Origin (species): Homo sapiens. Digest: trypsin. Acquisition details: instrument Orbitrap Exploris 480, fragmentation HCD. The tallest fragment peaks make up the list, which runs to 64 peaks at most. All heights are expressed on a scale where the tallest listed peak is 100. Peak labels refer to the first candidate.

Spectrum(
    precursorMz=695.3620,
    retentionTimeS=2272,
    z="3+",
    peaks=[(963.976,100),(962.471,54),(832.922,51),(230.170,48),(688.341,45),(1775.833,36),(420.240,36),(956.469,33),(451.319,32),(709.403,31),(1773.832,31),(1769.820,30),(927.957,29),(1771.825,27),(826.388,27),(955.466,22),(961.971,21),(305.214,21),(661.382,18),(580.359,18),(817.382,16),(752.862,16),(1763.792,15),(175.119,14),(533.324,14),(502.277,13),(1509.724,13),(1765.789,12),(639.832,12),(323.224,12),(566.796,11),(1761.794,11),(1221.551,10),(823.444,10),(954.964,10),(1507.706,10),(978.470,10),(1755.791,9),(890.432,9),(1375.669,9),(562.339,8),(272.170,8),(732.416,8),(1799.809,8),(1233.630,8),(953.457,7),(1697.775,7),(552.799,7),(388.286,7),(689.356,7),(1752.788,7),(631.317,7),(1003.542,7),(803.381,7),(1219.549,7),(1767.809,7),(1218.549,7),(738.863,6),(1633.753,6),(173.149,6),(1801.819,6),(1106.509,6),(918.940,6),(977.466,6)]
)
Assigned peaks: y_1 +K(tmtpro) = 451.319, y_2 +E = 580.359, y_3 +E = 709.403, y_4 +N = 823.444, y_11++ = 832.922, b_1 +(tmtpro)-D = 420.240, b_2 +L = 533.324, b_3 +Q = 661.382, b_4 +A = 732.416, b_6 +RD = 1003.542, b_6++ = 502.277, b_7++ +E = 566.796, b_8++ +Q(deam) = 631.317, b_9 +N = 1375.669, b_9++ = 688.341, b_10++ +E = 752.862, b_11 +E = 1633.753, b_11++ = 817.382, p-H2O+++ = 689.356, cleaved tag = 305.214
Top candidate: (tmtpro)-DLQARDEQ(deam)NEEK(tmtpro) - 0.95
Mods: a TMTpro tag on the N-terminus, deamidation on Q8 and a TMTpro tag on K12
Molecular formula: C74[13C]14H144N20[15N]4O33
Theoretical neutral mass: 2083.0679 Da
Explained intensity: 34%
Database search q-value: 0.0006
Protein: Myosin-11 (MYH11, P35749)
Protein positions: 1579-1590
Neutral mass: 2083.064 Da